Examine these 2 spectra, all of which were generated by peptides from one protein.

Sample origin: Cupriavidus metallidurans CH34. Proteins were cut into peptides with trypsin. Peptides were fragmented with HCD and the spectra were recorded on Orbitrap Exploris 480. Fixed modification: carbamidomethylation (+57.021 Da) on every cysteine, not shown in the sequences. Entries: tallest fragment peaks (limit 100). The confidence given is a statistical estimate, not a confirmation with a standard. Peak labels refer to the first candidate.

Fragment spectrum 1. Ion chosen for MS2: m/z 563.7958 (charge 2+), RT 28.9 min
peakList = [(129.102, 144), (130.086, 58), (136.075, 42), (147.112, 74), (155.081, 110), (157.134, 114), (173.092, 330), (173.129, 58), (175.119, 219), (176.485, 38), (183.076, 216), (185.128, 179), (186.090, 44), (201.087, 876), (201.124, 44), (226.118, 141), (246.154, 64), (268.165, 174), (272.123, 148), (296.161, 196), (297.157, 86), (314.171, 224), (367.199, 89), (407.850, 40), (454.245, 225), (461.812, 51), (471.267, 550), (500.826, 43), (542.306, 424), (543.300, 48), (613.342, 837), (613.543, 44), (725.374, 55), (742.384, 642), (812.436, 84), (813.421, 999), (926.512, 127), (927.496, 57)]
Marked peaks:
175.119,y1
246.154,y2
471.267,y4
542.306,y5
613.342,y6
742.384,y7
813.421,y8
926.512,y9
201.087,b2
314.171,b3
454.245,y4-NH3
183.076,b2-H2O
296.161,b3-H2O
367.199,b4-H2O
173.092,a2
157.134,internal AI-CO
185.128,internal AI
226.118,internal PQ
272.123,internal AQ[Deamidated]A
297.157,internal APQ
Ranked matches:
#1 EAIAQ[Deamidated]AAPQAR, 99%

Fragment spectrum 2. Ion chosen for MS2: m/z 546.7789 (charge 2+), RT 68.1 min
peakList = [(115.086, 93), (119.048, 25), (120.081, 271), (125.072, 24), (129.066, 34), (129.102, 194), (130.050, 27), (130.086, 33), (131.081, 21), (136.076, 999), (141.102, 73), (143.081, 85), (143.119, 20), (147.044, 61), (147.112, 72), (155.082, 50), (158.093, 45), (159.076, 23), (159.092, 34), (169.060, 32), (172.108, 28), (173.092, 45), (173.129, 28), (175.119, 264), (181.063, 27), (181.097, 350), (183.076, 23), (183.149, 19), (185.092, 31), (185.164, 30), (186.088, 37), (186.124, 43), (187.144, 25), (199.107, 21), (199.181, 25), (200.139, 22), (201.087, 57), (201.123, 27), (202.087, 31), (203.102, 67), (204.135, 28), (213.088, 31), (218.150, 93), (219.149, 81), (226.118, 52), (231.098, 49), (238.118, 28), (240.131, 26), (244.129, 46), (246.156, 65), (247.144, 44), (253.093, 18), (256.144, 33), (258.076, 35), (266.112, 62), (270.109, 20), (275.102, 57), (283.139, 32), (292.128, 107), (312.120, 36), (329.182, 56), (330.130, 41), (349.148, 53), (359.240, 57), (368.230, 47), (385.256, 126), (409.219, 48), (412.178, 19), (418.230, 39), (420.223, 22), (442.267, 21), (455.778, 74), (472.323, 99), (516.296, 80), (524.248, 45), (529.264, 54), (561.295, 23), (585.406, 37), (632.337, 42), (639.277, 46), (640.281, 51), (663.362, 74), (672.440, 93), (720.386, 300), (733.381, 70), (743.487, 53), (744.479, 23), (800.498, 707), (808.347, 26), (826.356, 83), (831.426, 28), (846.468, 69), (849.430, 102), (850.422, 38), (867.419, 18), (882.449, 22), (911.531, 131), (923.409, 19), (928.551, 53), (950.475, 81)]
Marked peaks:
175.119,y1
385.256,y3
516.296,y4
663.362,y5
720.386,y6
849.430,y7
950.475,y8
143.081,b2
244.129,b3
158.093,y1-NH3
368.230,y3-NH3
831.426,y7-H2O
125.072,b2-H2O
226.118,b3-H2O
115.086,a2
120.081,F immonium
Ranked matches:
#1 AATEGFMPLR, 99%

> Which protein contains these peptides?
Aminotransferase family protein (Rmet_2513, Q1LKD6).

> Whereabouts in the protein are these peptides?
AATEGFMPLR (75-84), EAIAQAAPQAR (392-402).

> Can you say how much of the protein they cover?
21 out of 404 residues (5%).